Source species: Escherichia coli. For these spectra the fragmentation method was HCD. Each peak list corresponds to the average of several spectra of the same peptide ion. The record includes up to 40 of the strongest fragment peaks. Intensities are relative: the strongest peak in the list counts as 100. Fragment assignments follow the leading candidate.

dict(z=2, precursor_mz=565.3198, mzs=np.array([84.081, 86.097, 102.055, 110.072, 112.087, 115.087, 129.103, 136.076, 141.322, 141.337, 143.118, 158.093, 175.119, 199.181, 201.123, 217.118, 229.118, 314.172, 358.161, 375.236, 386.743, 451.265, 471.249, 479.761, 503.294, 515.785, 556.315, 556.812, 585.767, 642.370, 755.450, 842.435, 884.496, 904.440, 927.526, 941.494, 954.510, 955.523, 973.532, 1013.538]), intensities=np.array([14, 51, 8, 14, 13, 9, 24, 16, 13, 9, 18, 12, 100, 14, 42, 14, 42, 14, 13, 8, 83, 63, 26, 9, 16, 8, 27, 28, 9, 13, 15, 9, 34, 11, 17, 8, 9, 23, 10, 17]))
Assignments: 175.119 y1 | 375.236 y3 | 503.294 y4 | 386.743 y6 2+ | 451.265 y7 2+ | 515.785 y8 2+ | 229.118 b2 | 358.161 b3 | 471.249 b4 | 842.435 b7 | 955.523 b8 | 158.093 y1-NH3 | 642.370 y5-NH3 | 755.450 y6-NH3 | 884.496 y7-NH3 | 1013.538 y8-NH3 | 201.123 a2 | 927.526 a8 | 556.315 prec-H2O 2+ | 556.812 prec-NH3 2+ | 86.097 imm(L/I) | 102.055 imm(E) | 112.087 imm(R-NH3)
Best match: VEELRQSLR, high, 99%
Calculated monoisotopic mass: 1128.6251 Da; Explained intensity: 76%; Bond coverage: 8 of 8; From protein: NADH-quinone oxidoreductase subunit C/D (nuoC, P33599)